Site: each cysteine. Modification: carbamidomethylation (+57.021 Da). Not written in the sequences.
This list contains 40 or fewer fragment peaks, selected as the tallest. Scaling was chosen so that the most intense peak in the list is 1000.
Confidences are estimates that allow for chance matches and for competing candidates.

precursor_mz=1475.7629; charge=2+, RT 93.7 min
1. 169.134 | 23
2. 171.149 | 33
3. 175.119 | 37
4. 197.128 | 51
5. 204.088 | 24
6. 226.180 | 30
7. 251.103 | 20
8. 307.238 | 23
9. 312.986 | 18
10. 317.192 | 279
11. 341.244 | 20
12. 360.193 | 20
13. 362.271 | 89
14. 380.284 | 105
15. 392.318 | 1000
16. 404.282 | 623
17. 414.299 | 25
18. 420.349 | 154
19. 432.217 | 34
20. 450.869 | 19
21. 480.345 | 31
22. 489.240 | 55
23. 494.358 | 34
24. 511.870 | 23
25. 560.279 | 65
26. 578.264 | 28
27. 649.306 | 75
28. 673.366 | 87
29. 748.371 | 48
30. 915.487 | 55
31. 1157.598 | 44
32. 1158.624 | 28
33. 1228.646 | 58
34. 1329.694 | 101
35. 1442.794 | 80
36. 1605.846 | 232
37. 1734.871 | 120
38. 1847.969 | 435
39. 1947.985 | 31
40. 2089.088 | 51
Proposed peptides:
#1 VGAGAPVYM[Oxidation]AAVLEYLTAEILELAGN[Deamidated]AAR: likely
#2 VGAGAP[Oxidation]VYMAAVLEYLTAEILELAGN[Deamidated]AAR: long shot
The fragments leave the site open.
Peak assignments (best match):
y1+: 175.119
y3+: 317.192
y4+: 432.217
y5+: 489.240
y6+: 560.279
y7+: 673.366
y9+: 915.487
y11+: 1157.598
y12+: 1228.646
y13+: 1329.694
y14+: 1442.794
y15+: 1605.846
y16+: 1734.871
y17+: 1847.969
y20+: 2089.088
internal PV-CO: 169.134
internal PV: 197.128
internal PVY: 360.193
internal PVYM[Oxidation]A: 578.264

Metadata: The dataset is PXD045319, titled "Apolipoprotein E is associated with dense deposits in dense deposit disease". Taxon: Homo sapiens. The sample: material: laser-microdissected glomeruli (FFPE kidney biopsy); clinical group: dense deposit disease. Proteolysis: trypsin.